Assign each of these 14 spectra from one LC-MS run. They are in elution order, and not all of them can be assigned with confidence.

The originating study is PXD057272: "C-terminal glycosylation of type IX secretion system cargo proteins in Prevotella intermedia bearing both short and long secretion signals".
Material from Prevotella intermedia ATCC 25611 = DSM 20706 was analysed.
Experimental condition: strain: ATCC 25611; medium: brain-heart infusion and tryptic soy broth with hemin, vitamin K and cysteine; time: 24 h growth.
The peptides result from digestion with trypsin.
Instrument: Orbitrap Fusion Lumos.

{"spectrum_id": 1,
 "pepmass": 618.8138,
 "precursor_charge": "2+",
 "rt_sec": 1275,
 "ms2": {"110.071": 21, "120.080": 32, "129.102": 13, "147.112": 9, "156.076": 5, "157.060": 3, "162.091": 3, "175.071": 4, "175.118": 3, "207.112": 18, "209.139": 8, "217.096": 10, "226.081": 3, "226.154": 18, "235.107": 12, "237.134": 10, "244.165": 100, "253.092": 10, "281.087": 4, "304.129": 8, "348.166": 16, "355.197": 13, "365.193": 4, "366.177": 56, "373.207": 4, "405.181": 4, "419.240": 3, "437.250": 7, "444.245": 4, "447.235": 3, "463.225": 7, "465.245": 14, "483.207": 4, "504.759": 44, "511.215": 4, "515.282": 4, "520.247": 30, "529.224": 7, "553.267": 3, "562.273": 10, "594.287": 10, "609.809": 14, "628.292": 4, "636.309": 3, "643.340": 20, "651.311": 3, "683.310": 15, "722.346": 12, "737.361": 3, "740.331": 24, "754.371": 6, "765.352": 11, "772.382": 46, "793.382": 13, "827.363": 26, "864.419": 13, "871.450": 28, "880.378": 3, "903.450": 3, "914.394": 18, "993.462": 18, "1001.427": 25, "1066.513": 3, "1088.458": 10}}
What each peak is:
110.071: immonium H
129.102: y1-H2O+
147.112: y1+
209.139: int. HV-CO
226.154: y2-H2O+
237.134: int. HV
244.165: y2+
253.092: int. N[+0.9840]H
348.166: b3-H2O+
355.197: y3-H2O+
366.177: b3+
373.207: y3+
437.250: a4+
444.245: y4+
447.235: b4-H2O+
465.245: b4+
504.759: y10++
515.282: y5+
553.267: y11-H2O++
562.273: y11++
594.287: b5+
609.809: parent-H2O++
643.340: y7+
651.311: b6+
722.346: b7+
754.371: y8-H2O+
772.382: y8+
793.382: b8+
864.419: b9+
871.450: y9+
993.462: b10+
Hits:
#1 LN[+0.9840]HVEGAAAEPK, 99%
Intensity explained: 63% | Residues whose order the peaks leave open: none

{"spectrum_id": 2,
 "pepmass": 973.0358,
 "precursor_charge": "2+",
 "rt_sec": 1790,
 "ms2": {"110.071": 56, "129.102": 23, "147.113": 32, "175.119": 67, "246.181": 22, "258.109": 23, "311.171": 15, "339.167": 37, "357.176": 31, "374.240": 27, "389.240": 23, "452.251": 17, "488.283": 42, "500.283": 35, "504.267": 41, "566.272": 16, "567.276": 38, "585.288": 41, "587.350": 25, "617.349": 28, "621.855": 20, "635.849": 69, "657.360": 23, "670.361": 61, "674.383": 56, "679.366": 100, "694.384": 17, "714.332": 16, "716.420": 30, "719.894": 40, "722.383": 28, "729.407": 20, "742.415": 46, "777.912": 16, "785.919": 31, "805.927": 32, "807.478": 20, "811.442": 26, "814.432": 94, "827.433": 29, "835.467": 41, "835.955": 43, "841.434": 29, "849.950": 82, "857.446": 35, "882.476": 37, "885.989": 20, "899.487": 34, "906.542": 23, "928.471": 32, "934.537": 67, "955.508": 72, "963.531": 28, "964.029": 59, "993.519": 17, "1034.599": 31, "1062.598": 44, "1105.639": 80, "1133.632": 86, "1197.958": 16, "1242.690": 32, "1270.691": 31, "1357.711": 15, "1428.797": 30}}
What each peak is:
110.071: immonium H
129.102: y1-H2O+
147.113: y1+
246.181: y2+
374.240: y4+
488.283: y5+
587.350: y6+
635.849: b11++
657.360: y7-NH3+
670.361: b12-H2O++
674.383: y7+
679.366: b12++
694.384: a6+
719.894: b13-H2O++
722.383: b6+
785.919: b14++
811.442: y8+
814.432: b15++
835.467: b7+
841.434: b16-NH3++
849.950: b16++
882.476: y9+
899.487: b17++
906.542: a8+
934.537: b8+
963.531: parent-H2O++
964.029: parent-NH3++
993.519: y10-NH3+
1034.599: a9+
1062.598: b9+
1105.639: a10+
1133.632: b10+
1242.690: a11+
1270.691: b11+
1357.711: b12+
Hits:
#1 RSTITYLVQAHSVNGAVK selected as M+1, 99%
Intensity explained: 63% | Residues whose order the peaks leave open: R1-Y6

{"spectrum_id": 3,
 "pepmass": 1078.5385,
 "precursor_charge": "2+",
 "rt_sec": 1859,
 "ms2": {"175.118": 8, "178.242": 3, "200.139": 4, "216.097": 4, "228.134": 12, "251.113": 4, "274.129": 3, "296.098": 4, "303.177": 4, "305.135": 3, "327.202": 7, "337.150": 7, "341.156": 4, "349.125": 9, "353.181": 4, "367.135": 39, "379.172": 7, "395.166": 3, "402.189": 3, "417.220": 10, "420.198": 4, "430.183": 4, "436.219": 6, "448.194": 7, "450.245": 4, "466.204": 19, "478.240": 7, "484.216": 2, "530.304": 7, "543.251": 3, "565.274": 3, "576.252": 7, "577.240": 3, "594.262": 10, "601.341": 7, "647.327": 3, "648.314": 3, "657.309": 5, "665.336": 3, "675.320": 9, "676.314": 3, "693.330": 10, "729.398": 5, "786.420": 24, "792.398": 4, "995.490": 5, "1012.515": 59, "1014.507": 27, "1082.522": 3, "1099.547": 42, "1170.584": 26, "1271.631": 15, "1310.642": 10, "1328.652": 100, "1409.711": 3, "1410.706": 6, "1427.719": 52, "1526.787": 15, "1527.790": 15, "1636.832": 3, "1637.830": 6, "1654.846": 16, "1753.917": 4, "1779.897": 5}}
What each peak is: -
Hits: unknown

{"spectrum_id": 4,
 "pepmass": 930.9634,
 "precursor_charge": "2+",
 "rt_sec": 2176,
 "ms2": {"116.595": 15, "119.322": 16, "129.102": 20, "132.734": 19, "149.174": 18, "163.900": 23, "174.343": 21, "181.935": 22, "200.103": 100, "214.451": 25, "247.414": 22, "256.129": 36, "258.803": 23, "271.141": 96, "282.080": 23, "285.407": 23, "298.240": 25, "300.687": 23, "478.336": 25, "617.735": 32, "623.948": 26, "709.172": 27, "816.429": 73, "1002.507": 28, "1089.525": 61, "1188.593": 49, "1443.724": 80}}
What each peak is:
200.103: b2+
256.129: int. PSA
271.141: b3+
816.429: y8+
1002.507: y10+
1089.525: y11+
1188.593: y12+
1443.724: y15+
Hits:
#1 AQAFPSAVSAN[+0.9840]GNVVTGNR, 90%
Intensity explained: 55% | Residues whose order the peaks leave open: A1-Q2, P5-A7, A10-N11, G12-R19

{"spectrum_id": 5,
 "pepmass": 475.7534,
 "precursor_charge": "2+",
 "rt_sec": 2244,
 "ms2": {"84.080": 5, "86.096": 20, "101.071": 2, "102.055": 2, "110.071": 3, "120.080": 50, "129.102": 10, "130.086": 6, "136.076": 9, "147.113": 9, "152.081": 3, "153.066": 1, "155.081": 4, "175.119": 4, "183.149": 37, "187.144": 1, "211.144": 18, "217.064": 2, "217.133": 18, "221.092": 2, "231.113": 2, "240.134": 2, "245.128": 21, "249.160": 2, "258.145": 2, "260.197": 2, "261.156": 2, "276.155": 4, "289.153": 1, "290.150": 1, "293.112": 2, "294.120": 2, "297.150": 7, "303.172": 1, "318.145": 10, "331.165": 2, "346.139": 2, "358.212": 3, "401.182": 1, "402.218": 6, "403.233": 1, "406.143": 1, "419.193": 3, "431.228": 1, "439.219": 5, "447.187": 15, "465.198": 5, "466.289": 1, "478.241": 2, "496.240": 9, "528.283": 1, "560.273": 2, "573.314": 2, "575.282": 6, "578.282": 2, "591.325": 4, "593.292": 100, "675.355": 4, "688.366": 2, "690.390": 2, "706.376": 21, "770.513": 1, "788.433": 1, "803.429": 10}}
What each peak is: -
Hits: no peptide assigned

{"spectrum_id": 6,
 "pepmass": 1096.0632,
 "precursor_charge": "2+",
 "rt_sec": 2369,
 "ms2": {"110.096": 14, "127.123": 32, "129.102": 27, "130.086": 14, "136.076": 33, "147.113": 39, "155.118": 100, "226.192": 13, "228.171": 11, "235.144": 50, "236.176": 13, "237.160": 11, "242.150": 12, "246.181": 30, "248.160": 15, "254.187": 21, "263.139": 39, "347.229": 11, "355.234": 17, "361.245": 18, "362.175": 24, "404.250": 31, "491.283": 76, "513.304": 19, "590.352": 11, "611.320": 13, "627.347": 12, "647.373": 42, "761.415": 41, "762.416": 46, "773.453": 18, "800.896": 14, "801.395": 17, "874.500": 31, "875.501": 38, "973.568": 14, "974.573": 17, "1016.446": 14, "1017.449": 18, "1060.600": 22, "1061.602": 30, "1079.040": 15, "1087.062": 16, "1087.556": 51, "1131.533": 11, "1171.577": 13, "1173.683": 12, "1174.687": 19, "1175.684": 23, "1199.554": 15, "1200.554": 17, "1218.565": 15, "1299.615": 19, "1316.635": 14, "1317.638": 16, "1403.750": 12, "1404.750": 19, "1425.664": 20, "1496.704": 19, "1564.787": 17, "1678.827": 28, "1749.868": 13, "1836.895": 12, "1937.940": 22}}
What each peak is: -
Hits: none found

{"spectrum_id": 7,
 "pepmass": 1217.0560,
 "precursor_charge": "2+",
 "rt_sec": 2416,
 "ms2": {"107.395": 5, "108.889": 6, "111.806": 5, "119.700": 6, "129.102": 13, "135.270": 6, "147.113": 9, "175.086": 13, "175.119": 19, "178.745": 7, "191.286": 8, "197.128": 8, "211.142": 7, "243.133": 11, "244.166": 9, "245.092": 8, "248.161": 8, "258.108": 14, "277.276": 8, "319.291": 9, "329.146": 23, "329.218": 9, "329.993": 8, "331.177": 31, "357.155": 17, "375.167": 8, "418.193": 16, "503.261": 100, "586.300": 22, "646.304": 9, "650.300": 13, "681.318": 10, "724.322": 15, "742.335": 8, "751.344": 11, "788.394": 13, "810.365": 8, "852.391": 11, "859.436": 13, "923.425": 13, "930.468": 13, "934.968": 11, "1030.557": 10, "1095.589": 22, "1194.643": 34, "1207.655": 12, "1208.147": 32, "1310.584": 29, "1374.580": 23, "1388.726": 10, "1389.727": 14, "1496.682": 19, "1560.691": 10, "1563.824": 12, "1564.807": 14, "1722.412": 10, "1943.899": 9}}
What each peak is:
129.102: y1-H2O+
147.113: y1+
258.108: int. AAD
357.155: int. P[+15.9949]GW
503.261: y4+
586.300: y5-CH4SO+
646.304: b7+
650.300: y5+
742.335: b9-H2O+
751.344: y6+
788.394: y7-CH4SO+
852.391: y7+
859.436: y8-CH4SO+
923.425: y8+
930.468: y9-CH4SO+
1310.584: y12-CH4SO+
1374.580: y12+
1496.682: y14-CH4SO+
1560.691: y14+
Hits:
#1 ISSTAADGGLSVGC[+57.0215]YAATTM[+15.9949]P[+15.9949]GWK, 20%
#2 ISSTAADGGLSVGC[+57.0215]YAATTM[+15.9949]PGW[+15.9949]K, 15%

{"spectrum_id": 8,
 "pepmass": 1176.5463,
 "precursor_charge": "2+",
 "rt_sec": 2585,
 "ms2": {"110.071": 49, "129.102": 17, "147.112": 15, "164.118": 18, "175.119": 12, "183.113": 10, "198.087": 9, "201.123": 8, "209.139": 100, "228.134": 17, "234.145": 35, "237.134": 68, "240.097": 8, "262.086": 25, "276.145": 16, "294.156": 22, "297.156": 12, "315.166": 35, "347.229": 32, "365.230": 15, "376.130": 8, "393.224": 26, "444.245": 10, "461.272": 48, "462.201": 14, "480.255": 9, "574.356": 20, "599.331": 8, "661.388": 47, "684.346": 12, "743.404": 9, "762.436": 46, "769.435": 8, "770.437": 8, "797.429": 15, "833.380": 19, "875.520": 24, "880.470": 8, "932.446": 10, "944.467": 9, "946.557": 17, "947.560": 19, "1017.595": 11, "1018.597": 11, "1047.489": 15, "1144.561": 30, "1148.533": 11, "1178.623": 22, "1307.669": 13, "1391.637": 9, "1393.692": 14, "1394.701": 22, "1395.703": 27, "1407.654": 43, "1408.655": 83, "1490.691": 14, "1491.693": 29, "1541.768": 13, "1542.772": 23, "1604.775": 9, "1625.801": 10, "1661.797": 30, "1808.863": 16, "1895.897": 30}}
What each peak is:
110.071: immonium H
175.119: y1+
209.139: a2+
237.134: b2+
276.145: b3-H2O+
294.156: b3+
365.230: a4+
393.224: b4+
480.255: b5+
684.346: b7+
769.435: a8+
797.429: b8+
833.380: y7+
880.470: b9-CH4SO+
932.446: y8+
944.467: b9+
1148.533: y10+
Hits:
#1 HVGVSFGLM[+15.9949]PYTN[+0.9840]VGYSYTSR, 95%
Intensity explained: 29% | Residues whose order the peaks leave open: H1-V2, F6-G7, P10-Y11, T12-N13, G15-S20

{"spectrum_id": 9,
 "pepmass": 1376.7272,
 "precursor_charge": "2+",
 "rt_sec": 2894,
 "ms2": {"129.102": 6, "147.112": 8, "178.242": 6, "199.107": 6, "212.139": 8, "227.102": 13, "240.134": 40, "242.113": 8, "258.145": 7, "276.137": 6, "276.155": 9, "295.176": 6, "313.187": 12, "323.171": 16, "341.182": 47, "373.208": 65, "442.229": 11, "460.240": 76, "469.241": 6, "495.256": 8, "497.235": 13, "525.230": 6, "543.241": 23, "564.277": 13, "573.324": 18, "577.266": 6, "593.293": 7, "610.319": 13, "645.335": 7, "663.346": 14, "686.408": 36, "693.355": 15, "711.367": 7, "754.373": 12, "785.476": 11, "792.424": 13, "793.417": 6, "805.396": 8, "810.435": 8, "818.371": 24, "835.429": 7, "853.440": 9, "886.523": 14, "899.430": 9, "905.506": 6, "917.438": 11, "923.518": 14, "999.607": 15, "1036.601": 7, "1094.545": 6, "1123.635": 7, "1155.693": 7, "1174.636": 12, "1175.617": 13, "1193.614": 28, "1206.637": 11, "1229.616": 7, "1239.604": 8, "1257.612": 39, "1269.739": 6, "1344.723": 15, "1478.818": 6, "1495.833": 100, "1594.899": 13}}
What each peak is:
129.102: y1-H2O+
147.112: y1+
199.107: int. TP
212.139: a2+
227.102: int. PE
240.134: b2+
242.113: int. PGS
258.145: y2-H2O+
276.137: int. M[+15.9949]K
276.155: y2+
313.187: a3+
323.171: b3-H2O+
341.182: b3+
373.208: y3+
442.229: y4-H2O+
460.240: y4+
495.256: b5+
497.235: int. PENGV
543.241: int. PGSVSD
564.277: b6-H2O+
573.324: y5+
610.319: int. PENGVL
663.346: b7-H2O+
686.408: y6+
785.476: y7+
886.523: y8+
999.607: y9+
1094.545: b11-CH4SO+
1155.693: y11+
1174.636: y23-CH4SO++
1193.614: b12-CH4SO+
1206.637: y23++
1229.616: a12+
1239.604: b12-H2O+
1257.612: b12+
1269.739: y12+
1344.723: parent-CH4SO++
1478.818: y14-NH3+
1495.833: y14+
1594.899: y15+
Hits:
#1 [+26.0157]-VNTPGSVSDM[+15.9949]KVPENGVLTVLISPEK, 90%
Intensity explained: 78% | Residues whose order the peaks leave open: V1-N2, P4-G5, S6-K11, P13-E14, G16-V17

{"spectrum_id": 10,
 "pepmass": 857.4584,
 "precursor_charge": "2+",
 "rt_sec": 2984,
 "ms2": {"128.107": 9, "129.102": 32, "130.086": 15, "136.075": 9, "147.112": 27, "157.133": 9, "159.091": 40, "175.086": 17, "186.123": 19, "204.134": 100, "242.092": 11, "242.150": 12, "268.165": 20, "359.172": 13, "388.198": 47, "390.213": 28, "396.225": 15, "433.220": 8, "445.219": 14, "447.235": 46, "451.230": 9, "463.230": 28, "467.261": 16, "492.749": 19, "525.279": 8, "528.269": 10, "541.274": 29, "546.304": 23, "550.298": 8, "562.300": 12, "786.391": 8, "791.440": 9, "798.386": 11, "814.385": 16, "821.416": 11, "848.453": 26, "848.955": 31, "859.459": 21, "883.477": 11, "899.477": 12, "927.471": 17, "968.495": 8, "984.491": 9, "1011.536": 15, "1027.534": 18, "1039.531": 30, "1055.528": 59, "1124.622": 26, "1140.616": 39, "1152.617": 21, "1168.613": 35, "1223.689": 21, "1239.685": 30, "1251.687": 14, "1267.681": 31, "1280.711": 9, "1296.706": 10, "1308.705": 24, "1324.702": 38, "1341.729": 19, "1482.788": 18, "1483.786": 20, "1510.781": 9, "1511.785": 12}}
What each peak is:
129.102: y1-H2O+
130.086: y1-NH3+
147.112: y1+
268.165: b2+
396.225: b3+
467.261: b4+
821.416: y7+
848.453: parent-H2O++
848.955: parent-NH3++
Hits:
#1 [+26.0157]-LQQALALEFGVQQDK, 40%

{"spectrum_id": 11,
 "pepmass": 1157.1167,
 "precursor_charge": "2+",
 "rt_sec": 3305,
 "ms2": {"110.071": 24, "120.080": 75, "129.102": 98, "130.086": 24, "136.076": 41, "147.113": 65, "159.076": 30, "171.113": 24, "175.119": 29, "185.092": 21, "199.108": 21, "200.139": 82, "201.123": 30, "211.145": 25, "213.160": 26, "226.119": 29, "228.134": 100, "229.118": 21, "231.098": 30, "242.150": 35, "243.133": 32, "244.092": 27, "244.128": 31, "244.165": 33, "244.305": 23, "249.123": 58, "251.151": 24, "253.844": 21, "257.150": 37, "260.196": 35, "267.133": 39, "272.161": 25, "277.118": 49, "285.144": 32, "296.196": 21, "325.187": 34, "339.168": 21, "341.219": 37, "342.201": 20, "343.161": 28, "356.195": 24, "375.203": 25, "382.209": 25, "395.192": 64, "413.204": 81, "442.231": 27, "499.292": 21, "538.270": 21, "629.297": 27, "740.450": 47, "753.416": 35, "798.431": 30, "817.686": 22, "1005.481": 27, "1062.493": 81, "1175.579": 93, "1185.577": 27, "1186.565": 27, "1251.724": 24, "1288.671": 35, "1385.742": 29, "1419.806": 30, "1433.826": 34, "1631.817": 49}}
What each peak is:
120.080: immonium F
129.102: y1-H2O+
130.086: y1-NH3+
136.076: immonium Y
147.113: y1+
200.139: a2+
228.134: b2+
260.196: y2+
341.219: b3+
342.201: int. LLD
343.161: int. DNL
442.231: int. VDNL
798.431: b7+
1005.481: y9+
1062.493: y10+
1175.579: y11+
1251.724: b11+
1288.671: y12+
Hits:
#1 NLLDKVDNLIIGGGM[+31.9898]GYTFIK, 35%

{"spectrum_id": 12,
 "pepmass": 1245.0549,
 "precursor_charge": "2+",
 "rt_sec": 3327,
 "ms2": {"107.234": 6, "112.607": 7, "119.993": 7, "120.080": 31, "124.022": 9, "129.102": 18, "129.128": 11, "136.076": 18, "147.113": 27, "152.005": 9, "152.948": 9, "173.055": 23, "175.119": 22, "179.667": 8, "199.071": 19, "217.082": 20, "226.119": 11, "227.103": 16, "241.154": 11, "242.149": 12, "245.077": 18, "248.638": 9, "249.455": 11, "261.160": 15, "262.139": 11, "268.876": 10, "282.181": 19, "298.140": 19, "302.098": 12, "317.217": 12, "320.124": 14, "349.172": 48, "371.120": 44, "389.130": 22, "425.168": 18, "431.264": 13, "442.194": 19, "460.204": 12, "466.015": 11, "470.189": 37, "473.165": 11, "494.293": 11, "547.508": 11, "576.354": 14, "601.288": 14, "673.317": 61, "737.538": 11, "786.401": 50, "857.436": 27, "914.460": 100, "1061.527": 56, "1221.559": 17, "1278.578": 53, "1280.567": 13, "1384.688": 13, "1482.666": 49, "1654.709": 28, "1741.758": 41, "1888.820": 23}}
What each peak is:
120.080: immonium F
129.102: y1-H2O+
147.113: y1+
173.055: b2+
199.071: int. ES-H2O
217.082: int. ES
242.149: int. GAL
245.077: int. DE
261.160: int. LF
262.139: y2+
302.098: b3+
320.124: int. DGF
349.172: y3+
371.120: b4-H2O+
389.130: b4+
470.189: b5-H2O+
601.288: b6+
673.317: y7+
786.401: y8+
857.436: y9+
914.460: y10+
1061.527: y11+
1221.559: y12+
1278.578: y13+
1482.666: y15+
1654.709: y17+
1741.758: y18+
1888.820: y19+
Hits:
#1 GDESVLFSGDGFGC[+57.0215]FGALN[-17.0265]GGISDK, 70%

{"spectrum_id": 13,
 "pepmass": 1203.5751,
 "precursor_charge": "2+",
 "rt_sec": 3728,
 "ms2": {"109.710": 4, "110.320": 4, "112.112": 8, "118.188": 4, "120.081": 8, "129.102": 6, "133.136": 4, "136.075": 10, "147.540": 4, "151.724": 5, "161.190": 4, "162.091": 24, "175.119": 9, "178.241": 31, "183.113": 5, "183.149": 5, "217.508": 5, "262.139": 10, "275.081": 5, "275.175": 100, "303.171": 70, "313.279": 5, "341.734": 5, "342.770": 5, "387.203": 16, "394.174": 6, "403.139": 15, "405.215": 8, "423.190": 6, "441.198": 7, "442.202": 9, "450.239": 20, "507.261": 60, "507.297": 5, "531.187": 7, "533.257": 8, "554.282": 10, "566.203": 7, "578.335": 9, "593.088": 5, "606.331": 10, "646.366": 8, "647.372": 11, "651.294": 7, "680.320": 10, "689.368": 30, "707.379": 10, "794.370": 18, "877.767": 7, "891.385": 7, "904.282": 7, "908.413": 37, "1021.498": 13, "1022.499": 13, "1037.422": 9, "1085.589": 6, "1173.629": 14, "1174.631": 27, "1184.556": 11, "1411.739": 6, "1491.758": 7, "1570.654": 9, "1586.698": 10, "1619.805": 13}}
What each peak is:
112.112: a1+
120.081: immonium F
129.102: y1-H2O+
136.075: immonium Y
262.139: y2+
275.081: int. C[+57.0215]N
275.175: a2+
303.171: b2+
403.139: int. C[+57.0215]NQ
405.215: int. QYI
450.239: b3+
507.261: b4+
533.257: y5+
566.203: int. C[+57.0215]NQY
578.335: a5+
606.331: b5+
680.320: y6+
689.368: b6-H2O+
707.379: b6+
794.370: y7+
891.385: y8-NH3+
908.413: y8+
1021.498: y9+
1022.499: y9+ 13C
1184.556: y10+
1586.698: y13+
Hits:
#1 [+26.0157]-LYFGVTIC[+57.0215]NQYINNFGDVDK, 90%
Intensity explained: 62% | Residues whose order the peaks leave open: L1-Y2, C8-Q10, G16-V18, D19-K20

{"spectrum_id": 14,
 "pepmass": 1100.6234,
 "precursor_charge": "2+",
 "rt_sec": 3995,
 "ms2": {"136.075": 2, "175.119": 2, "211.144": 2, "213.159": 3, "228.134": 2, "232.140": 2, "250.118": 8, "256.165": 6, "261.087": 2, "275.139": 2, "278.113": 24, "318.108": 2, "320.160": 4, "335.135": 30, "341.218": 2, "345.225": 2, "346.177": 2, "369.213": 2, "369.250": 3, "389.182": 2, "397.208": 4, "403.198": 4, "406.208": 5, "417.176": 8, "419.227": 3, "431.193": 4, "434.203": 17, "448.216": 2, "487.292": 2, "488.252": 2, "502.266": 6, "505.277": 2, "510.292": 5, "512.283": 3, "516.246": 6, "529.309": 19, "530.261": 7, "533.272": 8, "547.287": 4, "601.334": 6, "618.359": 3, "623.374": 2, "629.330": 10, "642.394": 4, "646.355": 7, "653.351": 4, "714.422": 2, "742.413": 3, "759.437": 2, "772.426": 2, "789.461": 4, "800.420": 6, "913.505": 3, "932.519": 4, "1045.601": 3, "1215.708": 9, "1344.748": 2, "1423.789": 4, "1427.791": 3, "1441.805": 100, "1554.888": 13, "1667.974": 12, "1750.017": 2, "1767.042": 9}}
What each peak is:
136.075: immonium Y
175.119: y1+
211.144: int. IP
213.159: int. VL
232.140: y2+
250.118: a2+
256.165: int. GVV
261.087: b2-NH3+
278.113: b2+
318.108: b3-NH3+
320.160: int. YGV
335.135: b3+
345.225: y3+
369.250: int. GVVL
397.208: int. IPEG
406.208: a4+
417.176: b4-NH3+
419.227: int. YGVV
434.203: b4+
505.277: a5+
510.292: int. PEGLI
512.283: y5-NH3+
516.246: b5-NH3+
529.309: y5+
533.272: b5+
618.359: a6+
629.330: b6-NH3+
642.394: y6+
646.355: b6+
653.351: int. PEGLIE[+14.0157]
742.413: b7-NH3+
759.437: b7+
789.461: y7+
932.519: y8+
1045.601: y9+
1215.708: y11+
1344.748: y12+
1423.789: y13-H2O+
1441.805: y13+
1554.888: y14+
1667.974: y15+
1750.017: y16-NH3+
1767.042: y16+
Hits:
#1 NYGVVLIPEGLIE[+14.0157]FIPSIGR, 90%
Intensity explained: 85% | Protein's organism: Prevotella intermedia | Residues whose order the peaks leave open: N1-Y2, G10-L11, P16-S17